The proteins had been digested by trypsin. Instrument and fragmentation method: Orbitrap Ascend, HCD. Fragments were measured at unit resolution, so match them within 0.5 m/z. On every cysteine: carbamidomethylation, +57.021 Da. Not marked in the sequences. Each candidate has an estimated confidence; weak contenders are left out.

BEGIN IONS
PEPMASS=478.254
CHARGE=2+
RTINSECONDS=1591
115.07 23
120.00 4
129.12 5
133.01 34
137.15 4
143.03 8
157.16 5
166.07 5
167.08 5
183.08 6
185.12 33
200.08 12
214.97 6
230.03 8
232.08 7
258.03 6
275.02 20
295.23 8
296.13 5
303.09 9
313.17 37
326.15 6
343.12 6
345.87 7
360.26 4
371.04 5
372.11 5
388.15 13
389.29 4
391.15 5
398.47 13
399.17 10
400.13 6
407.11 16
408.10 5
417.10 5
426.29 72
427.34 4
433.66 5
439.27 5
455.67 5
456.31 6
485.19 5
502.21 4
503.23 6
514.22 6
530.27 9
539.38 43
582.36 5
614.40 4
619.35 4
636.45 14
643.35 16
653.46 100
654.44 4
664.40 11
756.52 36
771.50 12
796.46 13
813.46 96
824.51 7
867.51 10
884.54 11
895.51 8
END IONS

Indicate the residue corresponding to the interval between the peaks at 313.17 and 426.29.
Observed 113.12, residue mass 113.08, matched to leucine or isoleucine (L/I).

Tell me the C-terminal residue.
R (arginine).

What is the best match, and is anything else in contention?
{"AACNLLQR(+10.01)": 0.99}

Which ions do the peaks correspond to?
y(1) 185.12; y(2) 313.17; y(3) 426.29; y(4) 539.38; y(5) 653.46; y(6) 813.46; y(6)²⁺ 407.11; y(7) 884.54; b(2) 143.03; b(3) 303.09; b(4) 417.10; b(5) 530.27; b(6) 643.35; b(7) 771.50; y(1)-H2O 167.08; y(2)-H2O 295.23; y(5)-NH3 636.45; y(6)-NH3 796.46; y(7)-NH3 867.51; b(4)-H2O 399.17; a(2) 115.07; a(3) 275.02; y(3) 13C 427.34; y(5) 13C 654.44

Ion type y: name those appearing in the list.
y1, y2, y3, y4, y5, y6 and y7.

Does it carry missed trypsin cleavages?
Count: 0.

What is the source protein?
ATP-dependent 6-phosphofructokinase, platelet type (PFKP, Q01813), residues 110 to 117.

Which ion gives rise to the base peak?
The ion y(5) accounts for m/z 653.46: the last 5 residues (NLLQR), charge 1+.